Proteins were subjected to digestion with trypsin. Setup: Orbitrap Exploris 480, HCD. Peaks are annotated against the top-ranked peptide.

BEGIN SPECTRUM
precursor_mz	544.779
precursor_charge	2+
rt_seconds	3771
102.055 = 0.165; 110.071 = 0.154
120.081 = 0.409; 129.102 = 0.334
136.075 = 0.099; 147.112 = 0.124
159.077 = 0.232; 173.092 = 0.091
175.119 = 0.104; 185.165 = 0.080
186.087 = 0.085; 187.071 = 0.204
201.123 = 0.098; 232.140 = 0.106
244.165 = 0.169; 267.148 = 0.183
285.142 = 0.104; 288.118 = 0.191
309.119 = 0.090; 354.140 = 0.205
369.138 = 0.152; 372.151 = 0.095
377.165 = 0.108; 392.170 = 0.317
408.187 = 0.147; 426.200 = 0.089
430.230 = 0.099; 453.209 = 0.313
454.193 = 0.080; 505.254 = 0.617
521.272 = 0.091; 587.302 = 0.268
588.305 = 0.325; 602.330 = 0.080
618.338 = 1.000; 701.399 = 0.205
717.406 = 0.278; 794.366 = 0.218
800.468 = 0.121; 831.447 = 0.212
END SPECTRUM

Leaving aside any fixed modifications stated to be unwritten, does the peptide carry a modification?
Yes: carbamidomethylation on C8.

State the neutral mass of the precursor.
Mass (neutral) 1087.543 Da, computed as (m/z − 1.00728) × 2.

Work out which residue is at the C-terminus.
It is arginine (R).

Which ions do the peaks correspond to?
175.119 (y1 +R); 232.140 (y2 +G); 392.170 (y3 +C[Carbamidomethyl]); 505.254 (y4 +L); 618.338 (y5 +L); 717.406 (y6 +V); 831.447 (y7 +N); 187.071 (b2 +EG); 372.151 (b4 +AN); 354.140 (b4-18); 453.209 (b5-18); 454.193 (b5-17); 102.055 (a1); 159.077 (a2); 186.087 (internal AN)

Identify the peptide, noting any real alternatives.
EGANVLLC[Carbamidomethyl]GR (prob. 99%)